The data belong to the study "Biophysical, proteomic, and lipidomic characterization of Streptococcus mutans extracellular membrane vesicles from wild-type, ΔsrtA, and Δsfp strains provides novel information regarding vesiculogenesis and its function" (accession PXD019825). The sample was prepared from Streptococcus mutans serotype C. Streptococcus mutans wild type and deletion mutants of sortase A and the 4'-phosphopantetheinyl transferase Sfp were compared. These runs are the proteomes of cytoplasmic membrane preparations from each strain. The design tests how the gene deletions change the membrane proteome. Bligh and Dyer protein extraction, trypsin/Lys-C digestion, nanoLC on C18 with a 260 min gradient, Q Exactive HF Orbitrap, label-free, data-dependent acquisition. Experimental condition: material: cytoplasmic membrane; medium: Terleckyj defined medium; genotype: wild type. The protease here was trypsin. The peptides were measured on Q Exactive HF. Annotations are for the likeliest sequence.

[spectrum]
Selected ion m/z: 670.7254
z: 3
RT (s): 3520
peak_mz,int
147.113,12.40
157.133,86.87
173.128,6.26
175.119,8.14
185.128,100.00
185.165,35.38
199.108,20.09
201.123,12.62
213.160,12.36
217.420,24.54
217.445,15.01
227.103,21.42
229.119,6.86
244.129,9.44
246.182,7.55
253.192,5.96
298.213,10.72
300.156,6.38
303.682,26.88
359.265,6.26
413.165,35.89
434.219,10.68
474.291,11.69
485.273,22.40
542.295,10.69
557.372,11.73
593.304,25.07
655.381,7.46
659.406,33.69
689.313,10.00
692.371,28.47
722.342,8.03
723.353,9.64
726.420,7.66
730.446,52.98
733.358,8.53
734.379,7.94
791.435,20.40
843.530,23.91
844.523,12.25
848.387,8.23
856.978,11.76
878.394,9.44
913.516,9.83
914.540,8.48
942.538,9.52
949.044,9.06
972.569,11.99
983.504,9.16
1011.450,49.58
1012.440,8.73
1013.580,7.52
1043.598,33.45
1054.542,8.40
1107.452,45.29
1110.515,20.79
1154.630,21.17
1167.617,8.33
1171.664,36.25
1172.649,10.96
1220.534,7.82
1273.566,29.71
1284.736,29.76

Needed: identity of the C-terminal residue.
Lysine, written K.

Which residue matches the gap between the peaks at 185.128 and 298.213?
The spacing comes out at 113.085. That corresponds to leucine or isoleucine (L/I), residue mass 113.084.

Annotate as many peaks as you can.
147.113 -> y1 | 246.182 -> y2 | 359.265 -> y3 | 474.291 -> y4 | 659.406 -> y6 | 730.446 -> y7 | 843.530 -> y8 | 972.569 -> y9 | 1043.598 -> y10 | 1171.664 -> y11 | 1284.736 -> y12 | 856.978 -> y16^2 | 913.516 -> y17^2 | 949.044 -> y18^2 | 185.128 -> b2 | 298.213 -> b3 | 726.420 -> b7 | 1167.617 -> b11 | 1154.630 -> y11-NH3 | 157.133 -> a2 | 201.123 -> int DI-CO | 229.119 -> int DI | 244.129 -> int DK | 485.273 -> int DKIQ

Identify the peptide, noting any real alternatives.
  IALANDKIQAEIAGKDIVK: 0.99
Further peaks fit a co-eluting peptide: VLPEADIYVYDNNSKDR/3 at m/z 671.00, with 175.119 -> y1 | 213.160 -> b2 | 733.358 -> y6 | 848.387 -> y7 | 1011.450 -> y8 | 1110.515 -> y9